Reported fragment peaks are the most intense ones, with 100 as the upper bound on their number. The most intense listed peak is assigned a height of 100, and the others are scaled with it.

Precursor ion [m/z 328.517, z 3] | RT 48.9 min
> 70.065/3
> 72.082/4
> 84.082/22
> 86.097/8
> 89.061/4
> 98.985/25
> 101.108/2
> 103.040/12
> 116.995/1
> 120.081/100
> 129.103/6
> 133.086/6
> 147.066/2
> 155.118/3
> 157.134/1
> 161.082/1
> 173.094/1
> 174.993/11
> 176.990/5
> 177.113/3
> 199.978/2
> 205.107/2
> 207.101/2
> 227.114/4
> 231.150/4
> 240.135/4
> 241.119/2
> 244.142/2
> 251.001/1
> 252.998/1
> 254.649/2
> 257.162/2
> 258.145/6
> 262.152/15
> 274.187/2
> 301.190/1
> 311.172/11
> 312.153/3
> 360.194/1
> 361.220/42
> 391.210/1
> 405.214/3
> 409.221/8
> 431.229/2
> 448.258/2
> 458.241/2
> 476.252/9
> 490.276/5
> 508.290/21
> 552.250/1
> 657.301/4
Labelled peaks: 72.082 -> imm V | 84.082 -> imm K-NH3 | 101.108 -> a1+ | 120.081 -> imm F | 240.135 -> b2-H2O+ | 241.119 -> b2-NH3+ | 244.142 -> internal SR | 254.649 -> y4++ | 257.162 -> y2-NH3+ | 258.145 -> b2+ | 274.187 -> y2+ | 301.190 -> a3+ | 311.172 -> b3-H2O+ | 312.153 -> b3-NH3+ | 361.220 -> y3+ | 391.210 -> internal FSR | 448.258 -> a4+ | 458.241 -> b4-H2O+ | 476.252 -> b4+ | 490.276 -> y4-H2O+ | 508.290 -> y4+
Proposed sequence: KEAFFSRV (almost certain)
Molecular formula: C46H70N12O12; Theoretical neutral mass: 982.5236 Da; Cleavages seen: 4 of 7; Species: Homo sapiens; Precursor neutral mass: 982.529 Da

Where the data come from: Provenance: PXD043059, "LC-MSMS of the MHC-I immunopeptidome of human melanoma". The sample was sourced from Homo sapiens. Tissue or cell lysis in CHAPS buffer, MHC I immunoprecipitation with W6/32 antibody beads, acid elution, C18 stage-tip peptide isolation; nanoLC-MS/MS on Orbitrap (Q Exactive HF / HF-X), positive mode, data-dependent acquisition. Sample details: extract: MHC class I immunoprecipitated peptides. Protease: none.